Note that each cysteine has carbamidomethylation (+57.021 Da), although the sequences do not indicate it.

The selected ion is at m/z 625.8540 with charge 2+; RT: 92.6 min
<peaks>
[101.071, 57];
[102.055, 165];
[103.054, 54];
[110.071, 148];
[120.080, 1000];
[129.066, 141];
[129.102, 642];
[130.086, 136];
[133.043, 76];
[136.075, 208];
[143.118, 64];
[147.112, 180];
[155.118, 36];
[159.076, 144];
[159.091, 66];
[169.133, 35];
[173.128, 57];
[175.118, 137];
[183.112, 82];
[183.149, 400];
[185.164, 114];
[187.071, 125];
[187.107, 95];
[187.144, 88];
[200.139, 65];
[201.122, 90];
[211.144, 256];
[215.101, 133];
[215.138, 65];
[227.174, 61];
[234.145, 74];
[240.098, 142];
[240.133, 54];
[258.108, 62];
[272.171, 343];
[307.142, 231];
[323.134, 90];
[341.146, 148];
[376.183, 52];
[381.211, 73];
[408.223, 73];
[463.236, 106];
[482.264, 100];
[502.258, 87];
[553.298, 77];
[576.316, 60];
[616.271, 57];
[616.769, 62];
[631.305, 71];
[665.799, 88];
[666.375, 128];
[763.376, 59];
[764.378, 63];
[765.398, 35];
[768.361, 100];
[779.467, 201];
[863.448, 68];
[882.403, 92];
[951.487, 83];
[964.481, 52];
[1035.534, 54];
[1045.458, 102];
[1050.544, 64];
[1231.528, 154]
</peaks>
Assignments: 147.112 y1 +K | 234.145 y2 +S | 381.211 y3 +F | 482.264 y4 +T | 553.298 y5 +A | 666.375 y6 +L | 779.467 y7 +I | 258.108 b2 +EQ | 129.102 y1-H2O | 130.086 y1-NH3 | 240.098 b2-H2O | 341.146 b3-H2O | 102.055 a1 | 101.071 Q immonium | 120.080 F immonium
Matches:
#1 EQTIILATFSK - 0.99
Modifications: none
Molecular formula: C57H95N13O18
Calculated mass: 1249.6918 Da
Cleavages seen: 8 of 10
Source protein: ABCD3 (MEDL_44810, A0A8S3TEX9)

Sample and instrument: In terms of species, the sample is from Mytilus edulis. Conditions of this sample: material: digestive gland mitochondria; extract: phosphoprotein enrichment; treatment: normoxic control. The protein sample was treated with trypsin for digestion. Instrument: Q Exactive.